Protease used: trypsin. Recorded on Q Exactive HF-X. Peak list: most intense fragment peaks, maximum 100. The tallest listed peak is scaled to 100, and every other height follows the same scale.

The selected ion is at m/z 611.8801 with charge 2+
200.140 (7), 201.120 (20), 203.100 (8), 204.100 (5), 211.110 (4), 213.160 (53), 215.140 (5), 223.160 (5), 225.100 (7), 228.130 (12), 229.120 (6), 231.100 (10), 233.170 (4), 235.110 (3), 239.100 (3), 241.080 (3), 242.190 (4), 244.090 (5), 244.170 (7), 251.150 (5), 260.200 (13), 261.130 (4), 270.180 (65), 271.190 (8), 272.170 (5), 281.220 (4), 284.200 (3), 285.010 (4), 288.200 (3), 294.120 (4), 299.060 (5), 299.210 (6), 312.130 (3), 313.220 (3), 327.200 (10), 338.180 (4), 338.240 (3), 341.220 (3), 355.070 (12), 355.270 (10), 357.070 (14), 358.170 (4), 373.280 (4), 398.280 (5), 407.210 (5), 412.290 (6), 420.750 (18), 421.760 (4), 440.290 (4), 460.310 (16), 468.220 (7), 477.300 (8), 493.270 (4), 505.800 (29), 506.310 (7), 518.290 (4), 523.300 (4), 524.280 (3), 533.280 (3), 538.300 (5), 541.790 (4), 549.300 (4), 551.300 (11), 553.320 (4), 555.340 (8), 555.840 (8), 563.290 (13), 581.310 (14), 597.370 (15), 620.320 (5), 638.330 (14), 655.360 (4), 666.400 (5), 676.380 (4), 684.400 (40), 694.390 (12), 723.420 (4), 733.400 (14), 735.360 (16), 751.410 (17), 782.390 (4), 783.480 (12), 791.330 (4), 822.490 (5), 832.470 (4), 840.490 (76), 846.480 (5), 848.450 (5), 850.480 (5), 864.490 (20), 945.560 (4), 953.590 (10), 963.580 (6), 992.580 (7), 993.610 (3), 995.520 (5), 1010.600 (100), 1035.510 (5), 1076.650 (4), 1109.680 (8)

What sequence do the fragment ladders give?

The precursor ion (m/z 611.8801, charge 2+) has a neutral mass of 1221.746 Da.

Reading from the C-terminal end, the y series starts at water plus a proton (19.018):
y2 260.200: +241.182 = a gap that fits K + L/I (order open)
y3 373.280: +113.080 = L/I
y4 460.310: +87.030 = S
y5 597.370: +137.060 = H
y6 684.400: +87.030 = S
y7 783.480: +99.080 = V
y8 840.490: +57.010 = G
y9 953.590: +113.100 = L/I
y10 1010.600: +57.010 = G
y11 1109.680: +99.080 = V
From the end of the y ladder to the whole peptide (MH+): 113.07 = L/I

The b ladder begins at 1.007 (a proton) and is read from the N-terminus:
b2 213.160: +212.153 = a gap that fits L/I + V (order open)
b3 270.180: +57.020 = G
b5 440.290: +170.110 = a gap that fits A + V, or G + L/I (order open)
b(n) 850.480: +410.190 = an unresolved gap
b(n) 963.580: +113.100 = L/I
b(n) 1076.650: +113.070 = L/I
Step from the final b ion to the whole peptide (MH+ - H2O): 128.09 = K

This spectrum was matched to LVGLGVSHSILK, which has a computed mass of 1221.745 Da. Caveat: nothing in these steps tells L from I.

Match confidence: very strong, 99%
Marked peaks: b2 at 213.160; int SH at 225.100; a3 at 242.190; y2 at 260.200; b3 at 270.180; int SHS-H2O at 294.120; int SHS at 312.130; int HSI at 338.180; y3-H2O at 355.270; y3 at 373.280; a5 at 412.290; y8++ at 420.750; b5 at 440.290; y4 at 460.310; y9++ at 477.300; y10++ at 505.800; y11++ at 555.340; y11++ 13C at 555.840; y5 at 597.370; y6-H2O at 666.400; y6 at 684.400; y7 at 783.480; y8-H2O at 822.490; b9-H2O at 832.470; y8 at 840.490; b9 at 850.480; b10-H2O at 945.560; y9 at 953.590; b10 at 963.580; y10-H2O at 992.580; y10 at 1010.600; b11 at 1076.650; y11 at 1109.680